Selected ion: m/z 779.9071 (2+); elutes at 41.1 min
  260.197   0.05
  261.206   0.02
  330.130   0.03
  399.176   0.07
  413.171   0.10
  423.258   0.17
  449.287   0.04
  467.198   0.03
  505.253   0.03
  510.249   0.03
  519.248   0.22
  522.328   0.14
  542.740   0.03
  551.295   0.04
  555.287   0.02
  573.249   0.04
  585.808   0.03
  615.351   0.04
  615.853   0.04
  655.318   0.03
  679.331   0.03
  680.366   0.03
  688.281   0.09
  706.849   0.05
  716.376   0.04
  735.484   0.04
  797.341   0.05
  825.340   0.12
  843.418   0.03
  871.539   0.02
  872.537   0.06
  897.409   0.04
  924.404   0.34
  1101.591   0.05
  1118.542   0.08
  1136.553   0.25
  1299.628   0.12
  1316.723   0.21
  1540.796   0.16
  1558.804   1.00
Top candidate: (fo)-VDSKDDHVIVYLK
ID confidence: 85%
Next best: another sequence or form, 15%
PTMs: formylation on the N-terminus; Formula: C70H111N17O23; Mass error: -2.7 ppm; Intensity explained: 84%; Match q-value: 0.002; Precursor neutral mass: 1557.800 Da
Peaks accounted for: y2 (260.197), y3 (423.258), y4 (522.328), y7 (871.539), y9 (1101.591), y9++ (551.295), y10++ (615.351), y11 (1316.723), y12++ (716.376), b3 (330.130), b5 (573.249), b6 (688.281), b7 (825.340), b7++ (413.171), b8 (924.404), b9++ (519.248), b10 (1136.553), b11 (1299.628), b12++ (706.849), b9-H2O++ (510.249), b10-H2O (1118.542), a7 (797.341), prec (1558.804), int HVIV (449.287), y10++ isotope (615.853)

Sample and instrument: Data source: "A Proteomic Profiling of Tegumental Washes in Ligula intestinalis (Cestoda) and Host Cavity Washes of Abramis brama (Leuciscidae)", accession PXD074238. Sample details: extract: PBS wash with protease inhibitors. Proteins were digested with trypsin. Measurements were performed with timsTOF Pro as the instrument.